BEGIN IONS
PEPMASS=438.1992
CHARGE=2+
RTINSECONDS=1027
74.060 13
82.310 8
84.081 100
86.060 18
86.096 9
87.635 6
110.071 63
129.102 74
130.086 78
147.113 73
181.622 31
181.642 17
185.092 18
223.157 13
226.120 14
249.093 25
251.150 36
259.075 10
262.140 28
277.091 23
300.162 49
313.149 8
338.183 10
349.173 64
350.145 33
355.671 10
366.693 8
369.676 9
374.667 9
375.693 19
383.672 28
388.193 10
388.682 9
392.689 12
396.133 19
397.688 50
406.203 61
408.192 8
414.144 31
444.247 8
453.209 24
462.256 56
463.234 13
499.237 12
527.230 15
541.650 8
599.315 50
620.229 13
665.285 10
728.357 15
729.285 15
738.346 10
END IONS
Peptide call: M(+15.99)EHLSDK (confidence 99%)
Mods: oxidation on M1; Calculated monoisotopic mass: 874.3855 Da; Explained intensity: 72%; Bonds covered: 6 of 6; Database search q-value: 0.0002; Precursor neutral mass: 874.384 Da; Stretches of unproven order: none
Peak assignments: {"147.113": "y1", "262.140": "y2", "349.173": "y3", "462.256": "y4", "599.315": "y5", "300.162": "y5(2+)", "728.357": "y6", "414.144": "b3", "527.230": "b4", "729.285": "b6", "129.102": "y1-18", "130.086": "y1-17", "444.247": "y4-18", "259.075": "b2-18", "350.145": "b3-64", "396.133": "b3-18", "665.285": "b6-64", "249.093": "a2", "499.237": "a4", "406.203": "parent-64(2+)", "223.157": "int HL-28", "251.150": "int HL", "338.183": "int HLS", "453.209": "int HLSD", "84.081": "imm. K-17", "86.096": "imm. L/I", "110.071": "imm. H"}

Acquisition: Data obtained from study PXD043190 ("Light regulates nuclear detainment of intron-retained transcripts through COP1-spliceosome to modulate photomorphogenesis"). Organism of origin: Arabidopsis thaliana. Recorded for this sample: genotype: DCS2 overexpression (YFP tag); treatment: immunoprecipitation bait DCS2 (YFP tag). Digestion enzyme: trypsin. These are HCD spectra acquired on Orbitrap Fusion.